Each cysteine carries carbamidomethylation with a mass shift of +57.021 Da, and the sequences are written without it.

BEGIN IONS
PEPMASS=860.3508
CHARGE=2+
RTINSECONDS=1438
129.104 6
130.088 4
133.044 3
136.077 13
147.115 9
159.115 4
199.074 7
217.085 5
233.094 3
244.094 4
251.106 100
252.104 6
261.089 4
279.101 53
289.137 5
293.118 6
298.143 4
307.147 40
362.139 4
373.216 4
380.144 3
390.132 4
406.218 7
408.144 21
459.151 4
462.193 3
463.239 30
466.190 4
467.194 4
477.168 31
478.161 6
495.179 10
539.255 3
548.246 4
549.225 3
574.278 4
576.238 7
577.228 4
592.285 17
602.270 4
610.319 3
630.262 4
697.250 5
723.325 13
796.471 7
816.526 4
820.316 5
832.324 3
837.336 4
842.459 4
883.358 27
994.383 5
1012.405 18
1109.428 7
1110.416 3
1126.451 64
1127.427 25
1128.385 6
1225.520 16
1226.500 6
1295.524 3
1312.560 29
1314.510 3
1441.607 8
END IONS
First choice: DYESVNECMEGVCK
How sure: 0.99
PTMs: only the fixed ones
Formula: C68H106N18O28S3
Theoretical neutral mass: 1718.6586 Da
Precursor mass error: +16.5 ppm
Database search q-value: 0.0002
Taxon: Homo sapiens
Observed mass: 1718.687 Da
Cleavage: one end was not made by the enzyme
Marked peaks: {"129.104": "y1-18", "130.088": "y1-17", "133.044": "C(cam) immonium", "136.077": "Y immonium", "147.115": "y1", "199.074": "int(ES-18)", "217.085": "int(ES)", "244.094": "int(NE)", "251.106": "a2", "261.089": "b2-18", "279.101": "b2", "289.137": "y2-18", "293.118": "int(YE)", "307.147": "y2", "390.132": "b3-18", "406.218": "y3", "408.144": "b3", "463.239": "y4", "477.168": "b4-18", "495.179": "b4", "574.278": "y5-18", "576.238": "b5-18", "592.285": "y5", "723.325": "y6", "820.316": "b7-17", "837.336": "b7", "883.358": "y7", "994.383": "y8-18", "1012.405": "y8", "1109.428": "y9-17", "1126.451": "y9", "1225.520": "y10", "1295.524": "y11-17", "1312.560": "y11"}

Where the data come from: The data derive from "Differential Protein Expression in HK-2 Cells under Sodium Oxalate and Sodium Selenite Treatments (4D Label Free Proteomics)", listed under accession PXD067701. Sample source (organism): Homo sapiens. Sample details: strain: HK-2; material: cells; treatment: sodium oxalate. Protein digestion was performed with trypsin. Acquisition details: instrument Q Exactive, fragmentation HCD.